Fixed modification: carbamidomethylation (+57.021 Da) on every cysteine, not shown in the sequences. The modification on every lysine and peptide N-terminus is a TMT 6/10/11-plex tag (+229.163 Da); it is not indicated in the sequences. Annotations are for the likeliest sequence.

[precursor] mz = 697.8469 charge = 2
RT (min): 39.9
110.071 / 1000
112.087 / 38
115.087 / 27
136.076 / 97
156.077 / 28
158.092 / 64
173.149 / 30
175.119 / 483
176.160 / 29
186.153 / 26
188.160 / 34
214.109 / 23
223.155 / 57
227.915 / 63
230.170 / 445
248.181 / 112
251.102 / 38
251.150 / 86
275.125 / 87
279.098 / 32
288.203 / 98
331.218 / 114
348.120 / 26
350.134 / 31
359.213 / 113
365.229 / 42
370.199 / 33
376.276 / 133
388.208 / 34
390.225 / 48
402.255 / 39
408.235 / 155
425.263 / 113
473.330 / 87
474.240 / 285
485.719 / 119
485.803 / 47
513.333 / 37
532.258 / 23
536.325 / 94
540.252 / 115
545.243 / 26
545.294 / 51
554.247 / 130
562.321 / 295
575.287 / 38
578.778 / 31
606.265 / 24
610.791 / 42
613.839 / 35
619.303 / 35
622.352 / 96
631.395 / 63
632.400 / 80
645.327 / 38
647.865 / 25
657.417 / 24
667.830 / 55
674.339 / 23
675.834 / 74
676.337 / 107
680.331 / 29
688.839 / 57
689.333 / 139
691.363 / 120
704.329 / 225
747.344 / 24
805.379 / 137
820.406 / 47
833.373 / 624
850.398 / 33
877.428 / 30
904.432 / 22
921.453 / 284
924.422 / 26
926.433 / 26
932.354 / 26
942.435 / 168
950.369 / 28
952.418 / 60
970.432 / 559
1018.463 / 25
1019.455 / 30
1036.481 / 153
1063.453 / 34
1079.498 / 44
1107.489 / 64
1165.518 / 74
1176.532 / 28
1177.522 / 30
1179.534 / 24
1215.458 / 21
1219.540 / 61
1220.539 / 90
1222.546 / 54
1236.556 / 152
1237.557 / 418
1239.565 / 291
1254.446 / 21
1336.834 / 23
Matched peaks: y(1) 175.119, y(2) 288.203, y(3) 425.263, y(4) 562.321, y(5) 691.363, y(6) 820.406, y(7) 921.453, y(8) 1036.481, b(1) 359.213, b(2) 474.240, b(3) 575.287, b(4) 704.329, b(5) 833.373, b(6) 970.432, b(6)^2 485.719, b(7) 1107.489, b(7)^2 554.247, b(8)^2 610.791, y(1)-17 158.092, y(3)-17 408.235, y(4)-17 545.294, y(5)-17 674.339, y(7)-17 904.432, y(8)-18 1018.463, y(8)-17 1019.455, b(6)-18 952.418, b(7)-18^2 545.243, a(1) 331.218, a(4) 676.337, a(5) 805.379, a(6) 942.435, a(7) 1079.498, precursor-18^2 688.839, precursor-17^2 689.333, internal HL-28 223.155, internal HL 251.150, internal HH 275.125, internal HHL 388.208, imm(H) 110.071, imm(R-17) 112.087, whole tag 230.170
Assignment: EDTEEHHLR (secure)
Mods: only the fixed ones
Formula: C55[13C]4H92N17[15N]O21
Calculated mass: 1393.6789 Da
Precursor mass error: +0.3 ppm
Explained intensity: 66%
Bond coverage: 8 of 8
Neutral mass: 1393.679 Da
Residues whose order the peaks leave open: none

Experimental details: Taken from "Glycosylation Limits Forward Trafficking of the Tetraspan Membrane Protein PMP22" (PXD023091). Taxon: Homo sapiens. Experimental condition: strain: HEK293; material: cell lysate; treatment: anti-myc co-immunoprecipitation (PMP22 bait); extract: anti-myc immunoprecipitate; method: TMT 6-plex, MudPIT LC-MS/MS. The proteins were cleaved with trypsin. Fragmentation was carried out by HCD.